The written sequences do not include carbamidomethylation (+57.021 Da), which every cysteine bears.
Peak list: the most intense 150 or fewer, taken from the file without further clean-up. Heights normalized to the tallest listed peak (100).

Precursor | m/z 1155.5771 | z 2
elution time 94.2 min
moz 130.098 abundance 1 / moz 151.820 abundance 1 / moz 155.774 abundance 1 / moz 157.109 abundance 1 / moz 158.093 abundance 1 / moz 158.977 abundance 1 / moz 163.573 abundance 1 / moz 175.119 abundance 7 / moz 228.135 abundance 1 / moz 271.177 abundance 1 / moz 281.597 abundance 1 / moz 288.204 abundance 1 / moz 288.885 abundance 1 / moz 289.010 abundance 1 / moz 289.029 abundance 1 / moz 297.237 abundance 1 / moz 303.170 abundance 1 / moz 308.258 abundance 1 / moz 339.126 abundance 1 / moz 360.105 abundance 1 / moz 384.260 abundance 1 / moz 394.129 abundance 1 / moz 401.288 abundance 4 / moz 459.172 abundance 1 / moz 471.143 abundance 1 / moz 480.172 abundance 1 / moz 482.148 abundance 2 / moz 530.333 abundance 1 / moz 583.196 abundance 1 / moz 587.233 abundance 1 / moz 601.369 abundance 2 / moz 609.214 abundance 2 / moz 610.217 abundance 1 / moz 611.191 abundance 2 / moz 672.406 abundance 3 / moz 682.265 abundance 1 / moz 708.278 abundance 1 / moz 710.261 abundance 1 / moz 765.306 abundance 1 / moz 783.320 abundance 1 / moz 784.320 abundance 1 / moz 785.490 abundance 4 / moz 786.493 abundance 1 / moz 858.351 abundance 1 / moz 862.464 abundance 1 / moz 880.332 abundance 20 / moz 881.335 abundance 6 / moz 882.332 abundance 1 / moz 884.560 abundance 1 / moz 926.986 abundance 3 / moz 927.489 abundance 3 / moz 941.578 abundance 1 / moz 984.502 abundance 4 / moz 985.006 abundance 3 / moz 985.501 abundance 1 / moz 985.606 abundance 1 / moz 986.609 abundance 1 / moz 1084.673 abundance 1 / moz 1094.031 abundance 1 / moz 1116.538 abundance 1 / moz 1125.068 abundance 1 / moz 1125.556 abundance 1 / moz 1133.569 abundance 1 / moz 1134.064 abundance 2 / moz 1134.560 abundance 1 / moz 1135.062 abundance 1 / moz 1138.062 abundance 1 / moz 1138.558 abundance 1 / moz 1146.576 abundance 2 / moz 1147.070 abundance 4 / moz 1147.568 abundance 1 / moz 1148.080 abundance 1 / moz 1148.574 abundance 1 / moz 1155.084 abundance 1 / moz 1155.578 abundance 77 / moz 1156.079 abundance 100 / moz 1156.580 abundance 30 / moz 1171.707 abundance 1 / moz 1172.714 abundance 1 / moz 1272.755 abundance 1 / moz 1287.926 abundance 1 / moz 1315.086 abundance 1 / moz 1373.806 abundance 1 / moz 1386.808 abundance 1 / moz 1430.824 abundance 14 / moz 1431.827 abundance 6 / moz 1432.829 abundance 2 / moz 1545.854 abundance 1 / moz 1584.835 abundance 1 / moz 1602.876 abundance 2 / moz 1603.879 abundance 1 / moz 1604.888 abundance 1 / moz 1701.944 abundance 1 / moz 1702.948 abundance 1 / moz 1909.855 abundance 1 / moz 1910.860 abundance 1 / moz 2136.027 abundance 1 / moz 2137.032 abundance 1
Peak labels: 175.119 (y1), 288.204 (y2), 401.288 (y3), 530.333 (y4), 601.369 (y5), 672.406 (y6), 785.490 (y7), 884.560 (y8), 985.606 (y9), 1084.673 (y10), 1171.707 (y11), 1272.755 (y12), 1373.806 (y13), 1430.824 (y14), 1545.854 (y15), 1602.876 (y16), 1701.944 (y17), 228.135 (b2), 480.172 (b4), 609.214 (b5), 708.278 (b6), 765.306 (b7), 880.332 (b8), 1909.855 (b19), 2136.027 (b21), 157.109 (y1-H2O), 158.093 (y1-NH3), 271.177 (y2-NH3), 384.260 (y3-NH3), 1146.576 (p-H2O²⁺), 1147.070 (p-NH3²⁺), 1155.578 (p²⁺), 610.217 (b5+i), 786.493 (y7+i), 881.335 (b8+i), 882.332 (b8+2i), 986.609 (y9+i), 1147.568 (p-NH3²⁺+i), 1148.080 (p-NH3²⁺+2i), 1148.574 (p-NH3²⁺+3i), 1156.079 (p²⁺+i), 1156.580 (p²⁺+2i), 1172.714 (y11+i), 1431.827 (y14+i), 1432.829 (y14+2i), 1603.879 (y16+i), 1604.888 (y16+2i), 1702.948 (y17+i), 1910.860 (b19+i), 2137.032 (b21+i)
Peptide call: VQDDEVGDGTTSVTVLAAELLR, carrying a sodium ion in place of a proton (+21.982 Da) at an undetermined site [fairly confident, 90%]
From protein: T-complex protein 1 subunit beta (CCT2, P78371)
Organism: Homo sapiens

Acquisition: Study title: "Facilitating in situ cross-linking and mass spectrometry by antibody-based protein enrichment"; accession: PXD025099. The sample material stems from Homo sapiens. Living human cells cross-linked in situ (formaldehyde or DSS, or none), lysed, CCT immunoprecipitated with antibody, digested with trypsin; LC-MS/MS on Q Exactive HF, cross-linked peptide identification. Recorded for this sample: material: cells; treatment: in situ cross-linking with DSS; extract: anti-CCT antibody immunoprecipitation. Protein digestion was performed with trypsin. The mass spectrometer used was Q Exactive HF, with HCD as the fragmentation method.